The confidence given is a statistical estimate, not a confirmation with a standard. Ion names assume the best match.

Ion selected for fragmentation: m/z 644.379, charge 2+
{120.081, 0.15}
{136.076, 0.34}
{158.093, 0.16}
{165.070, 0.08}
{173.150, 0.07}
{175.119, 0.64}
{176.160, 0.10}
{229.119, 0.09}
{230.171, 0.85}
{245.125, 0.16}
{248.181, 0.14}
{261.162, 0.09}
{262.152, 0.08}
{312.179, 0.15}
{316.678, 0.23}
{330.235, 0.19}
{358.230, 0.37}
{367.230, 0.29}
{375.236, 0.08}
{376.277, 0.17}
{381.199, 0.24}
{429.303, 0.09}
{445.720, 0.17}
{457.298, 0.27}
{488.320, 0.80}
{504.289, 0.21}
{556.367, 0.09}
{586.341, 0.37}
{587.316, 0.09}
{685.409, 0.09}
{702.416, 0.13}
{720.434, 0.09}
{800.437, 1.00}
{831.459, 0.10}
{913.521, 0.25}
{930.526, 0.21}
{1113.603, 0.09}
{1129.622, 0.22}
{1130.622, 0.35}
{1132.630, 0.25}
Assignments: 175.119: y1; 262.152: y2; 375.236: y3; 488.320: y4; 702.416: y6; 831.459: y7; 930.526: y8; 358.230: b1; 457.298: b2; 586.341: b3; 685.409: b4; 800.437: b5; 913.521: b6; 158.093: y1-NH3; 245.125: y2-NH3; 330.235: a1; 429.303: a2; 229.119: VE internal; 230.171: tag ion
Matches:
1) [TMT6plex]-QVEVDLLSR [very high, 99%]
Modified residues: a TMT 6/10/11-plex tag on the N-terminus
Chemical formula: C53[13C]4H99N14[15N]O18
Monoisotopic mass: 1286.7397 Da
Explained intensity: 62%
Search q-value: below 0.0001
From protein: Ceramide synthase 2 (Cers2, Q924Z4)
Observed mass: 1286.743 Da
Residues whose order the peaks leave open: none

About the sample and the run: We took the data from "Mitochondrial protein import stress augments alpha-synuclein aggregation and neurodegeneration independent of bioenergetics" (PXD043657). Organism(s): Mus musculus. Sample details: material: spinal cord, Triton X-100 insoluble fraction; extract: 0.5% Triton X-100 insoluble fraction. Proteins were subjected to digestion with trypsin. The instrument in this experiment was Orbitrap Fusion Lumos.